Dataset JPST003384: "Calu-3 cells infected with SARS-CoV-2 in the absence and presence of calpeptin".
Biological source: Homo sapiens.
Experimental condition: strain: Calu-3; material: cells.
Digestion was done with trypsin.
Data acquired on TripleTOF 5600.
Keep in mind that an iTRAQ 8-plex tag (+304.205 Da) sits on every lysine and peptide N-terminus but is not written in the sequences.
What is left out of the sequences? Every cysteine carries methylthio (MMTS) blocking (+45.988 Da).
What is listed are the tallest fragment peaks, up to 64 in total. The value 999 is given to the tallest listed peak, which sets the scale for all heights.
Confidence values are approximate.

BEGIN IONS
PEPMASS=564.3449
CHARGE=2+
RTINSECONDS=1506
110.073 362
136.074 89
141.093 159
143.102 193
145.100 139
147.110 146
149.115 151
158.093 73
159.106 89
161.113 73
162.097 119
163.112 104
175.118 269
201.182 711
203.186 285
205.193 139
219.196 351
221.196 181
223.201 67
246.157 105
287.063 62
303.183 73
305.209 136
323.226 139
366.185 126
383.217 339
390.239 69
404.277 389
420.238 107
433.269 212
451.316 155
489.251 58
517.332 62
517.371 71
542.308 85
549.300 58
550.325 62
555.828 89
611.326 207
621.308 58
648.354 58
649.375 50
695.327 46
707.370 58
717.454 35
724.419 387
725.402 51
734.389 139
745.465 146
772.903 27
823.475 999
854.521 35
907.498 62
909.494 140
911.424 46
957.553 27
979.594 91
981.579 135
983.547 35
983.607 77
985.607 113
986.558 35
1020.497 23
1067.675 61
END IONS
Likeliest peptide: VIVEHAR
How sure: high, 95%
Also possible: none in contention
Chemical formula: C43[13C]7H86N15[15N]O13
Monoisotopic mass: 1126.6765 Da
Precursor mass error: -1.2 ppm
Matched intensity: 28%
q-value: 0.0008
Peak labels:
- 404.277: b1
- 724.419: y6
- 110.073: immonium H
- 383.217: y3
- 175.118: y1
- 611.326: y5
- 745.465: b4
- 366.185: y3-NH3
- 246.157: y2
- 555.828: precursor-NH3 2+
- 158.093: y1-NH3
- 517.371: b2
- 707.370: y6-NH3